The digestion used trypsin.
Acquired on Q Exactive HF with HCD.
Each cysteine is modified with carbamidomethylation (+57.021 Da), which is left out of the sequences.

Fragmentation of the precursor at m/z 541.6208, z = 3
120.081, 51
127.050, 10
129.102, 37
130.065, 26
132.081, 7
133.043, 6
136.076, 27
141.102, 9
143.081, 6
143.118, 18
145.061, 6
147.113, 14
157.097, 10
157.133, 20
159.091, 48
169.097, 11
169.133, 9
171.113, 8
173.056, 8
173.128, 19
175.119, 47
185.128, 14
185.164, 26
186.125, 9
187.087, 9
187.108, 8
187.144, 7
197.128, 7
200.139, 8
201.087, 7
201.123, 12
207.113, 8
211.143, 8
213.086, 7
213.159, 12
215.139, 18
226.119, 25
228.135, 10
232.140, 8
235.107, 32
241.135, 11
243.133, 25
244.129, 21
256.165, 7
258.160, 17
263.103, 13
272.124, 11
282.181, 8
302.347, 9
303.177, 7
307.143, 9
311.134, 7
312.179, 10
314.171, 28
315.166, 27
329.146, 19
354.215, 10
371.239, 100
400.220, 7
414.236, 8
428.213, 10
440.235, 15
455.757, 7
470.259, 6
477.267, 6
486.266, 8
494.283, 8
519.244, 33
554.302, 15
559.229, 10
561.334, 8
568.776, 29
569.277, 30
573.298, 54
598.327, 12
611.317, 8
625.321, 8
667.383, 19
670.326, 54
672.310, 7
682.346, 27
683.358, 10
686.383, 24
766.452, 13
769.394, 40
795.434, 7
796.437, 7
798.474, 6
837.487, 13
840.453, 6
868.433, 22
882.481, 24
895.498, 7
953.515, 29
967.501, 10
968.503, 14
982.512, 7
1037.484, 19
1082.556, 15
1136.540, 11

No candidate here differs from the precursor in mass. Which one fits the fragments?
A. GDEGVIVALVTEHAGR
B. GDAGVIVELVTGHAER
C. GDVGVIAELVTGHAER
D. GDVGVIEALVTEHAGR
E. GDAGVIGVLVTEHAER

Answer: D
Matched b and y ion counts: 11 for A, 7 for B, 12 for C, 15 for D and 2 for E.

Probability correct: 99%
Assigned peaks: 145.061 [a2], 173.056 [b2], 175.119 [y1], 232.140 [y2], 244.129 [a3], 256.165 [VGV internal], 272.124 [b3], 303.177 [y3], 311.134 [b4-H2O], 314.171 [IEA internal], 329.146 [b4], 400.220 [a5], 428.213 [b5], 440.235 [y4], 477.267 [y9^2+], 569.277 [y5], 598.327 [y11^2+], 670.326 [y6], 769.394 [y7], 882.481 [y8], 1082.556 [y10]